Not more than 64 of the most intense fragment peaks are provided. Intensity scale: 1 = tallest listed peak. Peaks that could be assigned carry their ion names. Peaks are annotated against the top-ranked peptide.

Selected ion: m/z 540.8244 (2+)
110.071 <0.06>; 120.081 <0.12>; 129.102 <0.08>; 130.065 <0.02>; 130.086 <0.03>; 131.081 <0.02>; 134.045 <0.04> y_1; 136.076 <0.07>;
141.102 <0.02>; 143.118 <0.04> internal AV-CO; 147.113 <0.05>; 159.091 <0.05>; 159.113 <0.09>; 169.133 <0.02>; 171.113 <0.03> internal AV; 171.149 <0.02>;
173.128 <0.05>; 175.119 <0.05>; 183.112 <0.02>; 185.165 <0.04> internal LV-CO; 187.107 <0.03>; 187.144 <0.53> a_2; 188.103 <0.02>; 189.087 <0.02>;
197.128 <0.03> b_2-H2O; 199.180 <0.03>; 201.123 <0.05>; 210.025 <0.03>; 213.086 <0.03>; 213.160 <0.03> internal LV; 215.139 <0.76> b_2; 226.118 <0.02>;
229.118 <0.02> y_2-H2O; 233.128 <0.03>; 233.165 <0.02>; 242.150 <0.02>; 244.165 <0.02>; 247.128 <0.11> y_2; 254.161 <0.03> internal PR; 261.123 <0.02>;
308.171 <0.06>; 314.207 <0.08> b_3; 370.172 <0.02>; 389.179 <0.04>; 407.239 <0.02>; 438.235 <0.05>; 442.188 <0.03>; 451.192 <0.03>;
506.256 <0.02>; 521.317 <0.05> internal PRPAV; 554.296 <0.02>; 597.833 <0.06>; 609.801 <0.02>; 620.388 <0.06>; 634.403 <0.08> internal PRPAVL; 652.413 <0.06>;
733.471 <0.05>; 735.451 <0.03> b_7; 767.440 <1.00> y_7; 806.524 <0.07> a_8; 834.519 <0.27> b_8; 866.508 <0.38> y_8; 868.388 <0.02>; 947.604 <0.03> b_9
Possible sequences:
#1 TLVPRPAVLD | 95%
Precursor mass error: +0.3 ppm; Explained intensity: 69%; Bonds covered: 5 of 9; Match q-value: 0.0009; From protein: Integrin alpha-3 (ITGA3, P26006); Position in protein: 472-481; Taxon: Homo sapiens; Neutral mass: 1079.634 Da; Order not shown by the fragments: T1-L2, P4-A7

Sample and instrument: The sample comes from Homo sapiens. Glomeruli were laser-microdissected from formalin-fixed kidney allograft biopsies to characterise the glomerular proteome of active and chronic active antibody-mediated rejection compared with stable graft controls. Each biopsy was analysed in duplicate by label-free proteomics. Sample conditions: material: laser-microdissected glomeruli from FFPE kidney allograft biopsy. enzyme=trypsin. Acquisition was done on Orbitrap Fusion Lumos.